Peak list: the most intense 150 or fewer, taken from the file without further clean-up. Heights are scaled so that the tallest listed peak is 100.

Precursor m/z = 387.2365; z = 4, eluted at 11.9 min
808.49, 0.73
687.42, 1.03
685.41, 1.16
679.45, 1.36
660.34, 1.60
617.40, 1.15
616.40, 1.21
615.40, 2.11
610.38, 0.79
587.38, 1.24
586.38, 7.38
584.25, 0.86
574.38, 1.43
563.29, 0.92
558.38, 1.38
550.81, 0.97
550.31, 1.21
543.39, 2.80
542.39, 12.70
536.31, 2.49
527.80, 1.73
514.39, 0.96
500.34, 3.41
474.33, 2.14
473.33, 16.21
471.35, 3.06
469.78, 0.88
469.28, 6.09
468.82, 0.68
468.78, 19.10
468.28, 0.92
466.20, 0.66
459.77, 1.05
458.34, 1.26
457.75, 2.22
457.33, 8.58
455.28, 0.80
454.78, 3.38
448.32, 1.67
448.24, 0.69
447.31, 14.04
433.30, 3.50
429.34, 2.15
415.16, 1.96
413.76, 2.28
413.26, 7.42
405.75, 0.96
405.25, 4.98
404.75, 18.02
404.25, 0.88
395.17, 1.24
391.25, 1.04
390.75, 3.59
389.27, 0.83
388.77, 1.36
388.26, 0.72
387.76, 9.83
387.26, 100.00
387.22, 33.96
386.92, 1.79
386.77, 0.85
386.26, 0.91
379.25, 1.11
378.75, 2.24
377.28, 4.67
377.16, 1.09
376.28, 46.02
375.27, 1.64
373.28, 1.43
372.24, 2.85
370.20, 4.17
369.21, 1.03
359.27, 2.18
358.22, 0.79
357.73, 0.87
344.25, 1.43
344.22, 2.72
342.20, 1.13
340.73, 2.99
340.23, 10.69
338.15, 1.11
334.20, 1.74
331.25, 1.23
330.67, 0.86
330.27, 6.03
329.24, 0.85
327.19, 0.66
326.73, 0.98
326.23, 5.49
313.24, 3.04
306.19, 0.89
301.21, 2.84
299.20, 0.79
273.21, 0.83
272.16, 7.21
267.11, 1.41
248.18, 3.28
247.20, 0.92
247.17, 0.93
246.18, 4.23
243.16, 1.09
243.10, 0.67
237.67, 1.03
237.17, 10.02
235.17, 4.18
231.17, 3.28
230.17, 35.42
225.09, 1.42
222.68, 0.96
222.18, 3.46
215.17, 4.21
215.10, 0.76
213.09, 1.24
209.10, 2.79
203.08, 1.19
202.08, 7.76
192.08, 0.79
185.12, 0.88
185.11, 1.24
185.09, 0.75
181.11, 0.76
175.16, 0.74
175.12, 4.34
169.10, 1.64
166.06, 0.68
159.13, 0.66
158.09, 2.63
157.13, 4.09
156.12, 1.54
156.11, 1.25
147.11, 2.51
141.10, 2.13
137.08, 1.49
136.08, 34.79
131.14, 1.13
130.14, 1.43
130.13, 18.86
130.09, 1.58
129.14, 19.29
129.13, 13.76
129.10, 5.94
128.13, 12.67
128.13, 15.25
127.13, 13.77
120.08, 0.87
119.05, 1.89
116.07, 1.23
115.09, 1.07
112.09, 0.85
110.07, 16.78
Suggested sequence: K(tmt)LAHEQYAK(tmt)
Estimated confidence: 60%
Could also be: (tmt)-KLAHEQYAK(tmt) (5%); something else (35%)
Too few site-determining ions to place the modification firmly.
Observed mass: 1544.917 Da
Matched peaks for the first candidate:
  376.28 y1
  447.31 y2
  610.38 y3
  471.35 b2
  542.39 b3
  679.45 b4
  340.23 b4++
  808.49 b5
  404.75 b5++
  468.78 b6++
  550.31 b7++
  459.77 b6-H2O++
  330.27 a1
  514.39 a3
  181.11 int AH-CO
  209.10 int AH
  267.11 int HE
  338.15 int AHE
  377.16 int HEQ-H2O
  395.17 int HEQ
  466.20 int AHEQ
  110.07 immonium H
  136.08 immonium Y
  230.17 tag ion
  127.13 tag reporter
  128.13 tag reporter
  128.13 tag reporter
  129.13 tag reporter
  129.14 tag reporter
  130.13 tag reporter
  130.14 tag reporter
  131.14 tag reporter
  137.08 immonium Y iso1
  231.17 tag ion iso1
  340.73 b4++ iso1
  377.28 y1 iso1
  405.25 b5++ iso1
  405.75 b5++ iso2
  448.32 y2 iso1
  469.28 b6++ iso1
  469.78 b6++ iso2
  543.39 b3 iso1
  550.81 b7++ iso1

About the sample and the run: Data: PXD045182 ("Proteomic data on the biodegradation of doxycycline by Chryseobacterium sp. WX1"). The specimen is from Chryseobacterium sp. P567. Sample details: strain: WX1; material: cells; time: 24 h; medium: doxycycline degradation medium. enzyme=trypsin. Note that the data were acquired on Orbitrap Exploris 480 with HCD fragmentation.